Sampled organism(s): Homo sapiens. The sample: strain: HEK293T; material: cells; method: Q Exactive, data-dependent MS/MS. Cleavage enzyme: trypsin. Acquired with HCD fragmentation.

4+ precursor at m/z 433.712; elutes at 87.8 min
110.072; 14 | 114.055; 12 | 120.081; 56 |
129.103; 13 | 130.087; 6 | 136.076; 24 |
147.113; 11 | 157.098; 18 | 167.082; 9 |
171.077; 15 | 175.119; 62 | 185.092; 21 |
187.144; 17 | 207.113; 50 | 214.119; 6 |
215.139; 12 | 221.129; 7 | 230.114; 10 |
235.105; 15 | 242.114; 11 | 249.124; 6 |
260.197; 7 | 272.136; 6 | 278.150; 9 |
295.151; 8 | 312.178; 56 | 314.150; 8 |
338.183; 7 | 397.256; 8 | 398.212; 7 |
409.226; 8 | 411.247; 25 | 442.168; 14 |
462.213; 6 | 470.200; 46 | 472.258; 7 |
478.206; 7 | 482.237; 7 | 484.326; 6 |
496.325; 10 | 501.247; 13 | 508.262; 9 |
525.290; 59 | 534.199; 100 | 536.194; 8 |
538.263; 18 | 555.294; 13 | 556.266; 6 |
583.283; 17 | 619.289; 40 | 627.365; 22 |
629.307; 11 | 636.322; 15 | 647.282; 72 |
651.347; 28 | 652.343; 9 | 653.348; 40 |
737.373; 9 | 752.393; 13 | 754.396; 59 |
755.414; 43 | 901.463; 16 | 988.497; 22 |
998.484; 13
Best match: M[Oxidation]DRDLPSFTQNVHR (confidence 99%)
Modifications: oxidation on M1
Formula: C72H114N24O24S
Monoisotopic mass: 1730.8159 Da
Matched intensity: 62%
Cleavages seen: 10 of 13
Protein match: Exportin-6 (XPO6, Q96QU8)
Residues: 1090-1103
Measured neutral mass: 1730.819 Da
Stretches of unproven order: M1-D4
Annotation: {"b(4)": 534.20, "b(5)": 647.28, "y(1)": 175.12, "y(4)": 525.29, "y(6)": 754.40, "y(2)": 312.18, "immonium F": 120.08, "b(4)-CH4SO": 470.20, "a(5)": 619.29, "y(5)": 653.35, "y(3)": 411.25, "y(8)": 988.50, "int(PS)": 185.09, "int(PS-CO)": 157.10, "b(5)-CH4SO": 583.28, "y(7)": 901.46, "y(5)-NH3": 636.32, "immonium H": 110.07, "int(TQ)": 230.11, "y(6)-NH3": 737.37, "int(PS-H2O)": 167.08, "y(4)-NH3": 508.26, "y(2)-NH3": 295.15, "int(FT-CO)": 221.13, "int(DR)": 272.14, "int(NV)": 214.12, "int(FT)": 249.12}